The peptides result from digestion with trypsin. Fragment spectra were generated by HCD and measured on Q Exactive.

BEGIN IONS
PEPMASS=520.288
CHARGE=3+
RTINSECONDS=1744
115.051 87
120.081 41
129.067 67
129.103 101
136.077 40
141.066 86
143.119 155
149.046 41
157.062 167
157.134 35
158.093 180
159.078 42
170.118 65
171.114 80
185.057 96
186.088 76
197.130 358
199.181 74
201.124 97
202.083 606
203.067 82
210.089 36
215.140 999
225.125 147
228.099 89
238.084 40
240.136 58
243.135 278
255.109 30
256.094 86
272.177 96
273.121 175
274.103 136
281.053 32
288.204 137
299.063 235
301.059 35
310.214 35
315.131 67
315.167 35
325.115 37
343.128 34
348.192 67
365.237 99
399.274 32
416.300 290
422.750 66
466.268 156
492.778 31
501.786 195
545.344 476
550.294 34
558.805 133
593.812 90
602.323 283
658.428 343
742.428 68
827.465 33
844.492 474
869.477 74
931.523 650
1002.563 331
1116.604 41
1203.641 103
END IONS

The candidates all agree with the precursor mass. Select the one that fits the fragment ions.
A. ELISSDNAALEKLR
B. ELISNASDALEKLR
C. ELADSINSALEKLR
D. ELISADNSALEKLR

Choose B, ELISNASDALEKLR. The b and y ions that match come to 10 for A, 16 for B, 6 for C and 10 for D.

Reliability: 99%
Peak annotations: 288.204 is y2 +LR, 416.300 is y3 +K, 545.344 is y4 +E, 658.428 is y5 +L, 365.237 is y6^2+ +A, 844.492 is y7 +D, 422.750 is y7^2+, 931.523 is y8 +S, 466.268 is y8^2+, 1002.563 is y9 +A, 501.786 is y9^2+, 1116.604 is y10 +N, 558.805 is y10^2+, 1203.641 is y11 +S, 602.323 is y11^2+, 243.135 is b2 +EL, 158.093 is y1-17, 399.274 is y3-17, 827.465 is y7-17, 492.778 is y9-18^2+, 550.294 is y10-17^2+, 593.812 is y11-17^2+, 225.125 is b2-18, 215.140 is a2, 141.066 is int(AS-18), 159.078 is int(AS), 185.057 is int(SD-18), 186.088 is int(NA), 201.124 is int(IS), 202.083 is int(SN), 203.067 is int(SD), 255.109 is int(SNA-18), 256.094 is int(ASD-18), 273.121 is int(SNA), 274.103 is int(ASD), 315.167 is int(ISN)